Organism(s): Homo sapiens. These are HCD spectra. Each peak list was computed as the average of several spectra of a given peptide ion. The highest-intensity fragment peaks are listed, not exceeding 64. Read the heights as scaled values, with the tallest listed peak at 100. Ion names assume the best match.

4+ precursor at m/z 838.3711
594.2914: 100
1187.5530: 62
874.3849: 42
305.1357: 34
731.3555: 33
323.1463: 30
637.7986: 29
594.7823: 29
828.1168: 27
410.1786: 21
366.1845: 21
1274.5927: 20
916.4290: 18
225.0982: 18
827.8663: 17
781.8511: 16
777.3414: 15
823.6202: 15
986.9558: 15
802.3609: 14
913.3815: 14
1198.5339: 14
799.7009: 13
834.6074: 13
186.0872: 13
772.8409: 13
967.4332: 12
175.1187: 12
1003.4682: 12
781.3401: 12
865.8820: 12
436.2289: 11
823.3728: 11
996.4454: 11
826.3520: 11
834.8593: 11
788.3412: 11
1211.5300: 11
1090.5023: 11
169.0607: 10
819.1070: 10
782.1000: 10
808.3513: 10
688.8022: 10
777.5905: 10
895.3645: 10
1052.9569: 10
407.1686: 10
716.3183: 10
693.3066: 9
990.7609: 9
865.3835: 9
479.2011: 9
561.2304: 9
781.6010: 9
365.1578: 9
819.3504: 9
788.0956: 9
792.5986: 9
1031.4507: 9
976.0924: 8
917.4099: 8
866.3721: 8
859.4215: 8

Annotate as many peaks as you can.
175.12	y1
436.23	y4
594.29	y6
731.36	y7
366.18	y7 2+
859.42	y8
916.43	y9
1003.47	y10
1090.50	y11
1187.55	y12
1274.59	y13
637.80	y13 2+
716.32	y22 3+
186.09	b2
323.15	b3
410.18	b4
826.35	b9
913.38	b10
802.36	b16 2+
874.38	b18 2+
693.31	y14-NH3 2+
169.06	b2-NH3
305.14	b3-H2O
479.20	b5-H2O
808.35	b9-H2O
895.36	b10-H2O
865.38	b18-H2O 2+
865.88	b18-NH3 2+
225.10	internal HS
407.17	internal PGHD
866.37	b18-NH3 2+ isotope

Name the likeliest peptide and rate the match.
GQHSSGSGQSPGHDQRGSGSGQSPSSGQHGTGFGR 0.99

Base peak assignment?
Ion y6 is the peak at m/z 594.2914: the last 6 residues (GTGFGR), charge 1+.

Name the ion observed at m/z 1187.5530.
The peak at m/z 1187.5530 comes from y12, that is, the last 12 residues (PSSGQHGTGFGR), charge 1+.

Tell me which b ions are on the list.
b2, b3, b4, b9, b10, b16 and b18.